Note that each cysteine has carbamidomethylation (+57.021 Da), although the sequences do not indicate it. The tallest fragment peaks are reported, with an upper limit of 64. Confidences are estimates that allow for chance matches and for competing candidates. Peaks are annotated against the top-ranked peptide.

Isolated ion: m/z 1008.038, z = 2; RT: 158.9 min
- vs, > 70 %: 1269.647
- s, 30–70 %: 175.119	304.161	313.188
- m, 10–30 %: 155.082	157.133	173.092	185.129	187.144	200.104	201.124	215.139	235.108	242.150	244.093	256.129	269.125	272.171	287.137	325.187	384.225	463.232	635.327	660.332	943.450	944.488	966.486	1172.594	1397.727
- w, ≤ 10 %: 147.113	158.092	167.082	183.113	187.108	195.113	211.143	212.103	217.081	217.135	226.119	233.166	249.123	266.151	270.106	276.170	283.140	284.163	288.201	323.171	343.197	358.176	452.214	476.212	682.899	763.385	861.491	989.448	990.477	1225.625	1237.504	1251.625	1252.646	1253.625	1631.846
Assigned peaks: 175.119 [y1 +R]; 304.161 [y2 +E]; 476.212 [y4 +GD]; 660.332 [y6 +AL]; 1172.594 [y11]; 1269.647 [y12 +P]; 635.327 [y12^2+]; 1631.846 [y15 +SFK]; 185.129 [b2 +AI]; 313.188 [b3 +Q]; 384.225 [b4 +A]; 158.092 [y1-17]; 287.137 [y2-17]; 1251.625 [y12-18]; 1225.625 [b12-17]; 157.133 [a2]; 195.113 [int PP]; 200.104 [int QA]; 235.108 [int SF]; 242.150 [int IQ]; 276.170 [int FK]
Plausible peptides:
1. AIQASFKPPTSNIALGDER (confidence 99%)
PTMs: none | Formula: C88H143N25O29 | Theoretical neutral mass: 2014.0484 Da | Backbone bonds with an ion: 9 of 18 | Protein: EF-hand domain-containing protein (CHLRE_10g466650v5, A8I1S7) | Residues: 90-108 | Neutral mass: 2014.061 Da | Cleavage: one end was not made by the enzyme

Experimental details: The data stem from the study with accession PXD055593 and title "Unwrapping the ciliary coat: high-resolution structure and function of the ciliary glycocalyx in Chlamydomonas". Sample from Chlamydomonas reinhardtii. Isolated cilia lysed in Tris/SDS buffer with sonication, 60 µg protein digested with trypsin and desalted; nano-LC on a 50 cm C18 column, Q Exactive HF, in-source collision-induced dissociation MS/MS for N-glycopeptide identification. Recorded for this sample: strain: M32; genotype: wild type; material: isolated cilia. Enzyme: trypsin. MS instrument: Q Exactive HF | fragmentation: HCD.